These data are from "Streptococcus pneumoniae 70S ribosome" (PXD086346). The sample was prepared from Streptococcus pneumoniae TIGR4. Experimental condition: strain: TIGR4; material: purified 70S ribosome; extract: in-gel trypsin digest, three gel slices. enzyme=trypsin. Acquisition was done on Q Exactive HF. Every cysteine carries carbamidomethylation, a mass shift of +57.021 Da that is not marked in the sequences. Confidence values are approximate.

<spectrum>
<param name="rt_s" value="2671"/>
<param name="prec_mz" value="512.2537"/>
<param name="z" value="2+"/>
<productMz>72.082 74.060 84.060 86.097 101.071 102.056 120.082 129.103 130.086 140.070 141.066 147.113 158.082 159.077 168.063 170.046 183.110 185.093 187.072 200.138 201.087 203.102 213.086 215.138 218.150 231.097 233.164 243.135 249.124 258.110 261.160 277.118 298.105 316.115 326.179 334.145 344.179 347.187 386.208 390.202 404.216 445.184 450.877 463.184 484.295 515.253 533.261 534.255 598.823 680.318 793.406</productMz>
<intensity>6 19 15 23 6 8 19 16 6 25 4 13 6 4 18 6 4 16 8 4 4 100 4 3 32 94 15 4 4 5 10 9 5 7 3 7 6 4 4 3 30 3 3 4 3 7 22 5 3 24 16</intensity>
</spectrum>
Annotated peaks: y1 147.113 | y2 218.150 | y3 347.187 | y4 404.216 | y5 533.261 | y6 680.318 | y7 793.406 | b2 231.097 | b3 344.179 | y1-H2O 129.103 | y1-NH3 130.086 | y2-H2O 200.138 | y4-H2O 386.208 | y5-H2O 515.253 | b2-H2O 213.086 | a1 74.060 | a2 203.102 | internal-EG-CO 159.077 | internal-EG 187.072 | internal-EA 201.087 | internal-EL-CO 215.138 | internal-LF-CO 233.164 | internal-EL 243.135 | internal-FE-CO 249.124 | internal-GEA 258.110 | internal-LF 261.160 | internal-FE 277.118 | internal-EGE-H2O 298.105 | internal-EGE 316.115 | internal-ELF 390.202 | internal-FEGE 463.184 | imm. L/I 86.097 | imm. E 102.056 | imm. F 120.082
Rank 1: TELFEGEAK
P(correct): 0.99
PTMs: none
Precursor error: +0.8 ppm
Matched intensity: 80%
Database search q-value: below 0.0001
Protein: Pyruvate kinase (pyk, A0A0H2UPJ3)
Species: Streptococcus pneumoniae